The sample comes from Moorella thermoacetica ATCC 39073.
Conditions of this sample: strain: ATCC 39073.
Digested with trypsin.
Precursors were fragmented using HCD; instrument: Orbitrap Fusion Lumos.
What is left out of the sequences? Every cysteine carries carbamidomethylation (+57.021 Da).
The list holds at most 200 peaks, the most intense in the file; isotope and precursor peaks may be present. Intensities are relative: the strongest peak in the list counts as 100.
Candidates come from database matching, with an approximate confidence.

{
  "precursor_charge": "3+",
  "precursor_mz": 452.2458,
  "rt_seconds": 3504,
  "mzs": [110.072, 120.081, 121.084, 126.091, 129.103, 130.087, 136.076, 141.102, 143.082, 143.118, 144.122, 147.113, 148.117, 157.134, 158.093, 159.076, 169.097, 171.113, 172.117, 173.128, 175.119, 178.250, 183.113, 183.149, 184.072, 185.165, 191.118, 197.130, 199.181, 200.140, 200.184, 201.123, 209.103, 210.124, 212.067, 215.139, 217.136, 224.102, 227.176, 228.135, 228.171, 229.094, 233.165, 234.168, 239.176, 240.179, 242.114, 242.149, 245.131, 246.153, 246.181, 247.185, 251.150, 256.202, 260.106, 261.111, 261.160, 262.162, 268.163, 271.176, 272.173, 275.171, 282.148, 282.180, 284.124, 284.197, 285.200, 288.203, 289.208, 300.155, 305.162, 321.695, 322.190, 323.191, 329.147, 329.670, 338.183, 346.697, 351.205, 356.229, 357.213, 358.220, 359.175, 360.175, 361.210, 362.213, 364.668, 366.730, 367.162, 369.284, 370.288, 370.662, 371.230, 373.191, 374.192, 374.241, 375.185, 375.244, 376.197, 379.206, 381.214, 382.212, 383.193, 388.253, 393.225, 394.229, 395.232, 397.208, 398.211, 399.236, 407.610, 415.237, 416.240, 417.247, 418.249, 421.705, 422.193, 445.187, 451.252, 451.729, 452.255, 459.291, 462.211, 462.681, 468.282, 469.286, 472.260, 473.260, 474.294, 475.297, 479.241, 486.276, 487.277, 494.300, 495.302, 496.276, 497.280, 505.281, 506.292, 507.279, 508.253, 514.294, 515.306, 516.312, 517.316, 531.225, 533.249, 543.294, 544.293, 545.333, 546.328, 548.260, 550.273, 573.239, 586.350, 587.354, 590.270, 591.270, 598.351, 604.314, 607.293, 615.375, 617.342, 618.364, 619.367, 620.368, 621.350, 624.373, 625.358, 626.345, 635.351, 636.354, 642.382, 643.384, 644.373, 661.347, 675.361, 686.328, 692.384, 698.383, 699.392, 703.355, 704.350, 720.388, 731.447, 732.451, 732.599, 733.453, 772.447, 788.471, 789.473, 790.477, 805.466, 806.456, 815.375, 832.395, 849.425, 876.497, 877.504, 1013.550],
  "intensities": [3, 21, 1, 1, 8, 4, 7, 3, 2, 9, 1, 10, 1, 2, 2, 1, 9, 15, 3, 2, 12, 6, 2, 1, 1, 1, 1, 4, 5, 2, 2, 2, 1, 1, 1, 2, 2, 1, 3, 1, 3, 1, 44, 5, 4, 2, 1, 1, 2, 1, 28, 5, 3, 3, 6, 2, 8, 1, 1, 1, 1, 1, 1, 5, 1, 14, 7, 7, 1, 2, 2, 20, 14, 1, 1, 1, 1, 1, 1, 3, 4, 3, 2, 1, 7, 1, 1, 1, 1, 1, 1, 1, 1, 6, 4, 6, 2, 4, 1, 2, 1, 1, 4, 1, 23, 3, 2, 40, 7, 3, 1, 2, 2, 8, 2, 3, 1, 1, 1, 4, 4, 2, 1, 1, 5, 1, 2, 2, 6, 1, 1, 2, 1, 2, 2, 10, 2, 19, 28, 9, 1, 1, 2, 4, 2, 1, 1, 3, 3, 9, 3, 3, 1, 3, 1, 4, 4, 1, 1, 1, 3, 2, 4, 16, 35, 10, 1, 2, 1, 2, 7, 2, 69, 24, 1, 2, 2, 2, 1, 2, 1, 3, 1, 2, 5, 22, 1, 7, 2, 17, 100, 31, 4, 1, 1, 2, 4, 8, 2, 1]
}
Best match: NNLHAGLELAFR
Probability correct: 90%
Could also be: nothing close
Modified residues: none
Elemental formula: C60H95N19O17
Residues the ladder does not order: none
Fragment ions: [(110.072, "Imm-H"), (120.081, "Imm-F"), (121.084, "Imm-F 13C"), (158.093, "y1-17"), (175.119, "y1"), (212.067, "b2-17"), (229.094, "b2"), (305.162, "y2-17"), (322.190, "y2"), (323.191, "y2 13C"), (376.197, "y3-17"), (393.225, "y3"), (394.229, "y3 13C"), (395.232, "y3 13C2"), (462.211, "b4-17"), (479.241, "b4"), (507.279, "y9^2+"), (533.249, "b5-17"), (550.273, "b5"), (590.270, "b6-17"), (591.270, "b6-17 13C"), (607.293, "b6"), (617.342, "y5-18"), (635.351, "y5"), (636.354, "y5 13C"), (692.384, "a7"), (703.355, "b7-17"), (720.388, "b7"), (805.466, "y7"), (832.395, "b8-17"), (849.425, "b8"), (876.497, "y8"), (877.504, "y8 13C"), (1013.550, "y9")]
Probably co-isolated: IFPAIDVK/2 at m/z 451.77, with y1 147.113, y2 246.181, b2 261.160, y3 361.210, y4 474.294, y5 545.333, y6 642.382